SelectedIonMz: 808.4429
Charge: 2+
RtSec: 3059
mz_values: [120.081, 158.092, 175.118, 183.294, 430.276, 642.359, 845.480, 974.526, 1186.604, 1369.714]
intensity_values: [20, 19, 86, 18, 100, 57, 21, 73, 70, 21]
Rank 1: FLRESIVEPDAIAR
Match probability: 90%
PTMs: none
Calculated monoisotopic mass: 1614.8730 Da
Neutral mass: 1614.871 Da
Order not fixed by the main ion series: F1-V7, P9-D10, A11-A13
Annotated peaks: y4 430.276; y1 175.118; b8 974.526; b10 1186.604; y6 642.359; b7 845.480; Imm-F 120.081; y1-17 158.092

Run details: Taxon: Microbacterium sp. Sample details: strain: HG3. The peptides come from proteins digested with trypsin. MS instrument: Q Exactive HF.